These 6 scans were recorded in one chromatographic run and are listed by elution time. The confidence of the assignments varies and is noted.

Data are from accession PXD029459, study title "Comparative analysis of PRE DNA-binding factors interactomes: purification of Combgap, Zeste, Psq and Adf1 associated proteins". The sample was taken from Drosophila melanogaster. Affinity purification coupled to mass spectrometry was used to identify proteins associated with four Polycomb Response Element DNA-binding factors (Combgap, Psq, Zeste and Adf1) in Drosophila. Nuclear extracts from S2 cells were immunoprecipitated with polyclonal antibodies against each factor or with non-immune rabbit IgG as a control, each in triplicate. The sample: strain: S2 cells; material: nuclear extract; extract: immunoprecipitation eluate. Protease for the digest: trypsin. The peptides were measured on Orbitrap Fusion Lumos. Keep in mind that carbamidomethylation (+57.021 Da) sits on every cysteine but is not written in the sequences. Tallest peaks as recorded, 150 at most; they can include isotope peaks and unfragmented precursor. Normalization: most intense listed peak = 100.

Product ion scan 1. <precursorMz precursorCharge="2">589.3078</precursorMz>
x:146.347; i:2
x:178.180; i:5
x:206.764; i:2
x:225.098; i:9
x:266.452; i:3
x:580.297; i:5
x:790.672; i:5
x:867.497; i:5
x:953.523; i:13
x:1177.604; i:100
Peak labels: 225.098 is b2, 580.297 is precursor-H2O(2+), 953.523 is y8, 1177.604 is precursor
ID: SHSTHEVRPK
Confidence: 0.60
Lower-ranked matches: something unlisted [0.40]

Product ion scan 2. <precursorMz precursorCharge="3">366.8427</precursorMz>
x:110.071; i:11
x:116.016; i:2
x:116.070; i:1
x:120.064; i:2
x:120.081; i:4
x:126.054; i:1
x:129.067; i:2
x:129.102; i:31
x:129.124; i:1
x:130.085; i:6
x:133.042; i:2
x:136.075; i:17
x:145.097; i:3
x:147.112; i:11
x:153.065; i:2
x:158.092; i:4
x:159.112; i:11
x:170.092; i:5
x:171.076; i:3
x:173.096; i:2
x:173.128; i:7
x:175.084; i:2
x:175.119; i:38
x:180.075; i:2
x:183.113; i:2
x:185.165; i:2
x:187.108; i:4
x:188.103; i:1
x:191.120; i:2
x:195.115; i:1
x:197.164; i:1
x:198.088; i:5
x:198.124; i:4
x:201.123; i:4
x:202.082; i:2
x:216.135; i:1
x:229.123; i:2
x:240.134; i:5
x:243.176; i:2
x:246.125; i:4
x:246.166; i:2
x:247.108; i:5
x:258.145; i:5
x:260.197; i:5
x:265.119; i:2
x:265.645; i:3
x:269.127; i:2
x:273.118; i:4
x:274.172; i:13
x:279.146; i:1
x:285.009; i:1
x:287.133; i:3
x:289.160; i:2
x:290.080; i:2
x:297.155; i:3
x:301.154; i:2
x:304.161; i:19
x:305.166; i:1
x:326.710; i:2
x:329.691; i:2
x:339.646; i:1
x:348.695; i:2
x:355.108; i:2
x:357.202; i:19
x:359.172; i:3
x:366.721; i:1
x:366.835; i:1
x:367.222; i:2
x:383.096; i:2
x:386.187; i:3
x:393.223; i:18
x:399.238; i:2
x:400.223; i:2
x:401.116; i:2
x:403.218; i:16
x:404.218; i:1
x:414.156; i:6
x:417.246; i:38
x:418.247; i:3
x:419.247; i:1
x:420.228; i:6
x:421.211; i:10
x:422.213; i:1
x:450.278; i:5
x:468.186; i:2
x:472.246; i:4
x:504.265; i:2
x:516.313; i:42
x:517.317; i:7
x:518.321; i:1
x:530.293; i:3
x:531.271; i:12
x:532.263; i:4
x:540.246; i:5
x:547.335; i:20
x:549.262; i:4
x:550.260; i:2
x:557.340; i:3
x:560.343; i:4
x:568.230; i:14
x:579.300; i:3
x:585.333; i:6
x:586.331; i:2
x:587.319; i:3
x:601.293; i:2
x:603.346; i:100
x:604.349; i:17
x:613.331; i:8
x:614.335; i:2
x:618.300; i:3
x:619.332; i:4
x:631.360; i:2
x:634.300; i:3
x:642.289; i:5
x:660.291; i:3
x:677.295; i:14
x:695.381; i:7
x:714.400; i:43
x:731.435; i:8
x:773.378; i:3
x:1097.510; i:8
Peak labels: 129.102 is y1-H2O, 130.085 is y1-NH3, 133.042 is imm C(cam), 136.075 is imm Y, 147.112 is y1, 240.134 is b2-H2O, 258.145 is b2, 260.197 is y2, 420.228 is y3, 421.211 is b3, 422.213 is b3 iso1, 468.186 is b7-NH3(2+), 549.262 is y4, 550.260 is y4 iso1, 660.291 is y5-H2O
ID: KEYEECIK
Confidence: 0.90

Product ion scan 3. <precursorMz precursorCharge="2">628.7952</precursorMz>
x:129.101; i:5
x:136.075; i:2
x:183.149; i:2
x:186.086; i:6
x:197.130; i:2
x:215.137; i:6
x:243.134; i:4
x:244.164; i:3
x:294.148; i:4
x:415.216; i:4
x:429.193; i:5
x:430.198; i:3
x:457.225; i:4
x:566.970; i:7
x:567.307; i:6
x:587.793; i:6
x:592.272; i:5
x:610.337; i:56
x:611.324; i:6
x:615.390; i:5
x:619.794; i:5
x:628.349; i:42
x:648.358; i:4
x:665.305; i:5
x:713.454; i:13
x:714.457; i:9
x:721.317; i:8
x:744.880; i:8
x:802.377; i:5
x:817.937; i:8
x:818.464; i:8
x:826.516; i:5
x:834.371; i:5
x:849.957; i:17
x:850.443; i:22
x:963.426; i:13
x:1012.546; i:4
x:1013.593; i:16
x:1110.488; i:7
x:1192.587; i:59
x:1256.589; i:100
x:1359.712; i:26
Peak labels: 129.101 is y1-H2O, 294.148 is y2, 592.272 is b5, 619.794 is precursor-H2O(2+), 665.305 is y5, 721.317 is b6, 802.377 is y6, 963.426 is b8, 1110.488 is b9, 1256.589 is precursor
ID: (-17.03)-QTIEHEIEM(+15.99)K
Confidence: 0.90

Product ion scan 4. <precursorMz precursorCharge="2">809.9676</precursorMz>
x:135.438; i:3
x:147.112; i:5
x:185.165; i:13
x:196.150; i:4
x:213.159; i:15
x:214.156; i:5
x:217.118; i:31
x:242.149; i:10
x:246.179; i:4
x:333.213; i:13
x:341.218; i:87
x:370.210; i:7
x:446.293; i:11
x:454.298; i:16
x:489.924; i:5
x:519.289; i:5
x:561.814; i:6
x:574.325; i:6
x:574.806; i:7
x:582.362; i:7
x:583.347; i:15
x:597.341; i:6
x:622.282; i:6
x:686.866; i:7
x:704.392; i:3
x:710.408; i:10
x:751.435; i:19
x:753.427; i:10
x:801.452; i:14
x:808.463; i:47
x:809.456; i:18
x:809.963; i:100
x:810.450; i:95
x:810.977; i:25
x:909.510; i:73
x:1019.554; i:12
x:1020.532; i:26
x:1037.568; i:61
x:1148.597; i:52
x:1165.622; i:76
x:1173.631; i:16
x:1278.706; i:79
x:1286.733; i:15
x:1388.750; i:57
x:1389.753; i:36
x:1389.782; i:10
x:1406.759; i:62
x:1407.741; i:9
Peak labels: 147.112 is y1, 185.165 is a2, 213.159 is b2, 242.149 is int. QI, 246.179 is y2, 333.213 is y3, 341.218 is b3, 446.293 is y4, 454.298 is b4, 519.289 is y10(2+), 574.325 is y11-H2O(2+), 574.806 is y11-NH3(2+), 582.362 is b5, 583.347 is y5, 710.408 is b6, 751.435 is y7, 753.427 is y14(2+), 801.452 is precursor-NH3(2+), 809.963 is precursor(2+), 909.510 is y9, 1019.554 is b10-NH3, 1020.532 is y10-NH3, 1037.568 is y10, 1148.597 is y11-NH3, 1165.622 is y11, 1173.631 is b11, 1278.706 is y12, 1286.733 is b12, 1388.750 is y13-H2O, 1389.753 is y13-H2O iso1, 1406.759 is y13
ID: IVQIQQTGPAHLSVK
Confidence: 0.99

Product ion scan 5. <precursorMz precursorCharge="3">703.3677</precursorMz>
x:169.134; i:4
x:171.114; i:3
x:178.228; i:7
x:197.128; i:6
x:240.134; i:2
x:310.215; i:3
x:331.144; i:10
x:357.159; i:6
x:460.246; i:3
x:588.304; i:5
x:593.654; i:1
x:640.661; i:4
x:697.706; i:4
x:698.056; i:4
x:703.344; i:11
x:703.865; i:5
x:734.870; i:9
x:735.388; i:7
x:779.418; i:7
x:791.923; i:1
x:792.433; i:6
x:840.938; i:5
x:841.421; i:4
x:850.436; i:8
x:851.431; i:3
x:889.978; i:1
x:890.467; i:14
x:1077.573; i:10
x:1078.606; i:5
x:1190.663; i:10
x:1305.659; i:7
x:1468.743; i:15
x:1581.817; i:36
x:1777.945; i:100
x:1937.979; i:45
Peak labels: 169.134 is int. PV-CO, 171.114 is b2, 197.128 is int. PV, 310.215 is int. PVI, 331.144 is b3, 357.159 is int. CPV, 460.246 is y4, 588.304 is int. PVIYD, 734.870 is y12(2+), 779.418 is y6, 840.938 is y14(2+), 850.436 is y7, 1077.573 is y9, 1190.663 is y10, 1305.659 is y11, 1468.743 is y12, 1581.817 is y13, 1777.945 is y15, 1937.979 is y16
ID: GLCPVIYDINLAYRPTDK
Confidence: 0.99

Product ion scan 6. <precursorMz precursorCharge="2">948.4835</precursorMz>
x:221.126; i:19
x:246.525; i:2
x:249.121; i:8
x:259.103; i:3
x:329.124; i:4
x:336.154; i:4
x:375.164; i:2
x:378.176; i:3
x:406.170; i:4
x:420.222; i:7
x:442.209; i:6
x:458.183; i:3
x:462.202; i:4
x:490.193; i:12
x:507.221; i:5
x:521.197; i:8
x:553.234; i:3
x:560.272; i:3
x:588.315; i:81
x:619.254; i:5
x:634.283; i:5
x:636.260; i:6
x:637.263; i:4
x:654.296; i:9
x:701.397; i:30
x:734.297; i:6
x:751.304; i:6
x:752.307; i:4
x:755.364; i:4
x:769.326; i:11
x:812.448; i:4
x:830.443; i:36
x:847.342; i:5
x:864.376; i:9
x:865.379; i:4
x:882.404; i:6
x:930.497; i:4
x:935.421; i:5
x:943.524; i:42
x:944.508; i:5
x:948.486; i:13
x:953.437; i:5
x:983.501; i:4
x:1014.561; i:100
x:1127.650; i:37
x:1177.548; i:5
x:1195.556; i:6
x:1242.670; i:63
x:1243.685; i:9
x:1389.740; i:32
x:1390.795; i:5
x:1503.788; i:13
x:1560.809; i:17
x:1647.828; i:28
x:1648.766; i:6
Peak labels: 221.126 is a2, 249.121 is b2, 259.103 is int. SGN, 329.124 is int. PAC, 336.154 is b3, 375.164 is b4-H2O, 406.170 is int. FSGN, 420.222 is y3, 442.209 is int. LPAC, 490.193 is b5-NH3, 507.221 is b5, 588.315 is y5, 654.296 is b6, 701.397 is y6, 751.304 is b7-H2O, 752.307 is b7-H2O iso1, 769.326 is b7, 812.448 is y7-H2O, 830.443 is y7, 864.376 is b8-H2O, 865.379 is b8-H2O iso1, 882.404 is b8, 935.421 is b9-H2O, 943.524 is y8, 948.486 is precursor(2+), 953.437 is b9, 1014.561 is y9, 1127.650 is y10, 1177.548 is b11-H2O, 1195.556 is b11, 1242.670 is y11, 1389.740 is y12, 1503.788 is y13, 1560.809 is y14, 1647.828 is y15
ID: TFSGNFDIALELPACIK
Confidence: 0.99